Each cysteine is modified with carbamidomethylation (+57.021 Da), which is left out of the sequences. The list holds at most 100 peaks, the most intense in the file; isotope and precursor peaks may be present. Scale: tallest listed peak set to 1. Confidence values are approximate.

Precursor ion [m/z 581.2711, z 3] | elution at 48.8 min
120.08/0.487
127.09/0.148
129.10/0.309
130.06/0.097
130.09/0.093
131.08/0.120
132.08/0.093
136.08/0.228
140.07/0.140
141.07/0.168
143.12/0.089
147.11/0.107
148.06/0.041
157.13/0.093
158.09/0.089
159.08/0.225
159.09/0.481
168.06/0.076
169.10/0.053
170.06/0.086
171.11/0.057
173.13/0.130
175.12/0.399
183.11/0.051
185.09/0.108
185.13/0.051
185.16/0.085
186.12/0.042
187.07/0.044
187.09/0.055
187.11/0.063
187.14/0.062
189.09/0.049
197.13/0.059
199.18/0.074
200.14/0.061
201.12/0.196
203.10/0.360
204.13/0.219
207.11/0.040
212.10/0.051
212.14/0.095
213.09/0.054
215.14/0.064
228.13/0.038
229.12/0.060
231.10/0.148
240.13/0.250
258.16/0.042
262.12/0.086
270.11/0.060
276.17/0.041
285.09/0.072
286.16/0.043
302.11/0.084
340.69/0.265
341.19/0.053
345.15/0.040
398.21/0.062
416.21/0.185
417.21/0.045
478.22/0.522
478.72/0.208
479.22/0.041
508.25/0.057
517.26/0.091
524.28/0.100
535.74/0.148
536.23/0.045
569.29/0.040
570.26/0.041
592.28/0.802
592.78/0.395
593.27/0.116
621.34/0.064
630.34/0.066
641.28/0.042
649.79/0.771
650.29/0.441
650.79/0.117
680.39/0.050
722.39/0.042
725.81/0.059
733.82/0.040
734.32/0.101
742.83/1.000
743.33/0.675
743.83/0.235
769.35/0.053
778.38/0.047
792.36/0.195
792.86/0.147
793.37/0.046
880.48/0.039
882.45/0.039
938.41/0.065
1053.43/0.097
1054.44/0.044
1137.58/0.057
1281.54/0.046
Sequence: GTVWDLDCDRFTTR, probability 99%
Molecular formula: C74H112N22O25S; Monoisotopic mass: 1740.7890 Da; Mass error: +1.4 ppm; Share of listed intensity explained: 70%; Bond coverage: 11 of 13; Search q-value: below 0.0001; Organism: Phaeodactylum tricornutum; Stretches of unproven order: G1-T2, F11-T12
Fragment assignments:
* 120.08 = imm(F)
* 131.08 = a2+
* 141.07 = b2-H2O+
* 158.09 = y1-NH3+
* 159.08 = b2+
* 159.09 = imm(W)
* 173.13 = internal TV-CO
* 175.12 = y1+
* 183.11 = internal TV-H2O
* 185.09 = internal TT-H2O
* 201.12 = internal TV
* 203.10 = internal TT
* 229.12 = internal DL
* 240.13 = b3-H2O+
* 258.16 = y2-H2O+
* 276.17 = y2+
* 286.16 = internal VW
* 302.11 = internal WD
* 340.69 = y5++
* 341.19 = y5++ isotope
* 398.21 = y6++
* 478.22 = y7++
* 478.72 = y7++ isotope
* 524.28 = y4+
* 535.74 = y8++
* 592.28 = y9++
* 592.78 = y9++ isotope
* 641.28 = y10-NH3++
* 649.79 = y10++
* 650.29 = y10++ isotope
* 650.79 = y10++ 2nd isotope
* 680.39 = y5+
* 733.82 = b12++
* 734.32 = y11-NH3++
* 742.83 = y11++
* 743.33 = y11++ isotope
* 743.83 = y11++ 2nd isotope
* 769.35 = b7-H2O+
* 778.38 = y6-NH3+
* 792.36 = y12++
* 792.86 = y12++ isotope
* 793.37 = y12++ 2nd isotope
* 938.41 = y7-NH3+
* 1053.43 = y8-NH3+
* 1054.44 = y8-NH3+ isotope
* 1281.54 = y10-NH3+
Likely also present: TEGGFLGAEHILTPDGK, charge 3, m/z 581.30; its peaks: y1+ 147.11, y2+ 204.13, b2+ 231.10, y4+ 416.21, y5+ 517.26, y6+ 630.34, y8+ 880.48, y11+ 1137.58

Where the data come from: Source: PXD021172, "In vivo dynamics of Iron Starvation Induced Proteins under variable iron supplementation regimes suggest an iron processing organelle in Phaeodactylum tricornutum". Sample source (organism): Phaeodactylum tricornutum. The sample: material: cells. For digestion, trypsin was used. The instrument was Q Exactive Plus.